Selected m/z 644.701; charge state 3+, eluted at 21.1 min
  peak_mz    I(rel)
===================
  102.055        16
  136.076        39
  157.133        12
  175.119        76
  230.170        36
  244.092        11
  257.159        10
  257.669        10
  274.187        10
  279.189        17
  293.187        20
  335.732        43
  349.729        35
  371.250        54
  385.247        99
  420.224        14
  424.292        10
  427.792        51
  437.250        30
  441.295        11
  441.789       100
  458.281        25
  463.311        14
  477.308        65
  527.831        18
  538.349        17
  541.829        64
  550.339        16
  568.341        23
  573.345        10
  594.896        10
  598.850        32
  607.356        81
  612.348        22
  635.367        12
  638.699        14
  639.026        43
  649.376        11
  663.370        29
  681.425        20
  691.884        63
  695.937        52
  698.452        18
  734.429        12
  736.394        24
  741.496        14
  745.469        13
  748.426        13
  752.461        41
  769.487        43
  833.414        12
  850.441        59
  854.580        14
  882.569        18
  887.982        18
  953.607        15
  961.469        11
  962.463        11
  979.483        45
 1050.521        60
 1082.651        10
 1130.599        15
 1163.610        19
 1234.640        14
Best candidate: (+229.16)-RQALALAENEGIYVR
Chance of being right: 0.99
Modified residues: a TMT 6/10/11-plex tag on the N-terminus | Calculated mass: 1931.0791 Da | Intensity explained: 76% | Bond coverage: 13 of 14 | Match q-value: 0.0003 | Protein: Major vault protein (MVP, Q5ZMI4) | Neutral mass: 1931.081 Da | Stretches of unproven order: R1-Q2
Ions assigned: 175.119: y1, 274.187: y2, 437.250: y3, 550.339: y4, 607.356: y5, 736.394: y6, 850.441: y7, 979.483: y8, 1050.521: y9, 1163.610: y10, 1234.640: y11, 257.669: b2^2+, 293.187: b3^2+, 698.452: b4, 349.729: b4^2+, 769.487: b5, 385.247: b5^2+, 882.569: b6, 441.789: b6^2+, 953.607: b7, 477.308: b7^2+, 1082.651: b8, 541.829: b8^2+, 598.850: b9^2+, 663.370: b10^2+, 691.884: b11^2+, 748.426: b12^2+, 257.159: y2-NH3, 420.224: y3-NH3, 833.414: y7-NH3, 961.469: y8-H2O, 962.463: y8-NH3, 568.341: b3-NH3, 681.425: b4-NH3, 752.461: b5-NH3, 741.496: a5, 854.580: a6, 638.699: precursor-H2O^3+, 639.026: precursor-NH3^3+, 244.092: int EN, 102.055: imm E, 136.076: imm Y, 230.170: tag ion

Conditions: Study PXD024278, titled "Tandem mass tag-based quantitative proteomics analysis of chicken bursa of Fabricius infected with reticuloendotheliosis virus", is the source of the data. Origin (species): Gallus gallus. Conditions of this sample: strain: specific-pathogen-free chicken; material: bursa of Fabricius; fraction: 5. The peptides come from proteins digested with trypsin. Acquired on Q Exactive Plus with HCD.